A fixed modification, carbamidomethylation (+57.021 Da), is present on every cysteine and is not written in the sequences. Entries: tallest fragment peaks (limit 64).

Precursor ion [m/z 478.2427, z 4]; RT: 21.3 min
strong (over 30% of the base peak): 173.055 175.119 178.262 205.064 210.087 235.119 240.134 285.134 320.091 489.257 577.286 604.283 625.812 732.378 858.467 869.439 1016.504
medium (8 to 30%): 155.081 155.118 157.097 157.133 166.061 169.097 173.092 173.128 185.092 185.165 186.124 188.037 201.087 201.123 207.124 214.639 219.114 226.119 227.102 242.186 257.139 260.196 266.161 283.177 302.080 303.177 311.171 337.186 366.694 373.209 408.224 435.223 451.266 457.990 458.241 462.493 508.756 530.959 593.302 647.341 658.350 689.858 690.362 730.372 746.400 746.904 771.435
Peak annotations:
- y1, 175.119
- y2, 303.177
- y3, 489.257
- y4, 604.283
- y5, 732.378
- y5^2+, 366.694
- y6, 869.439
- y6^2+, 435.223
- y7, 1016.504
- y7^2+, 508.756
- y8^2+, 577.286
- y9^2+, 625.812
- y10^2+, 689.858
- y11^2+, 746.400
- y12^3+, 530.959
- b2, 173.055
- b3, 320.091
- b3-H2O, 302.080
- int GM(+15.99), 205.064
- int PH-CO, 207.124
- int PH, 235.119
- int LK, 242.186
- int HF-CO, 257.139
- int HK, 266.161
- int HF, 285.134
- int PHFHK, 647.341
- y10^2+ isotope, 690.362
- y11^2+ isotope, 746.904
Candidate sequences:
1. N(+0.98)GM(+15.99)VLKPHFHKDWQR (probable)
Modifications: deamidation on N1 and oxidation on M3 | Calculated mass: 1908.9417 Da | Precursor mass error: -0.0 ppm | Explained intensity: 56% | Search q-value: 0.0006 | From protein: Large ribosomal subunit protein eL13 (RPL13, P26373) | Location: 6-20 | Species: Homo sapiens | Measured neutral mass: 1908.942 Da | Residues whose order the peaks leave open: N1-G2

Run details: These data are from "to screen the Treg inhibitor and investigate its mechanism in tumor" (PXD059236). The sample was obtained from Homo sapiens. Recorded for this sample: strain: HEK293T expressing RUNX1-Clu-Myc; genotype: overexpression of RUNX1-Clu-Myc; treatment: MG132 then Lanatoside C; dose: MG132 5 µM; time: MG132 1 h, then Lanatoside C 6 h. Proteolysis was carried out with trypsin. MS2 spectra: HCD, acquired on Orbitrap Fusion Lumos.